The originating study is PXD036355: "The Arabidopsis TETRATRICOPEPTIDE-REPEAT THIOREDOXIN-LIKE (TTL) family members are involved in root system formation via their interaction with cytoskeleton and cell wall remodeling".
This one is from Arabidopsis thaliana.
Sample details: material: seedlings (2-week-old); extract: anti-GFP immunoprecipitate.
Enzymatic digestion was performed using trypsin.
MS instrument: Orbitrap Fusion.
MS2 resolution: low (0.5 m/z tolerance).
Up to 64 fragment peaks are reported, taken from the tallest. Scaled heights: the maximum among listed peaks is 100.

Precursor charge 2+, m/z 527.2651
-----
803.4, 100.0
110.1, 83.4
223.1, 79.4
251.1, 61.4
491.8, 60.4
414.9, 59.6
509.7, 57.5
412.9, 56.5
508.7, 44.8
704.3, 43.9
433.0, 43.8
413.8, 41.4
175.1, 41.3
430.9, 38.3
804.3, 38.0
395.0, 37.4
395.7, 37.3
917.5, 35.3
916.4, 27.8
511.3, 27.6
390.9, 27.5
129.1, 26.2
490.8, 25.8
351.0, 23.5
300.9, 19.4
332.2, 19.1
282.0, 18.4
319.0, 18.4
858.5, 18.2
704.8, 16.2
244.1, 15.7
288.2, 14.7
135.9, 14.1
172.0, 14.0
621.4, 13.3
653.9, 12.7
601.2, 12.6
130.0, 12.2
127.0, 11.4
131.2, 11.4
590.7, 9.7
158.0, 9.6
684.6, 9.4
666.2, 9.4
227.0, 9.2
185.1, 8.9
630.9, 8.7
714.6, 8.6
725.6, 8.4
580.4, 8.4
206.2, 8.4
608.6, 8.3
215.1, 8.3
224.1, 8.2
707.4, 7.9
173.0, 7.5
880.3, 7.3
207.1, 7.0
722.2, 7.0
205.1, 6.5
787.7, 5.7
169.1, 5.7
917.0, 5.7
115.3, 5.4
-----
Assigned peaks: y1-NH3 (158.0); y1 (175.1); a2 (223.1); b2 (251.1); b3-H2O (332.2); b5 (601.2); y5 (704.3); y6 (803.4); y6 isotope (804.3); y7 (916.4)
Assignment: HLVNHYDR
Match confidence: 0.99
Formula: C46H68N16O13
Theoretical neutral mass: 1052.5152 Da
Precursor error: +0.4 ppm
Share of listed intensity explained: 28%
Bonds covered: 5 of 7
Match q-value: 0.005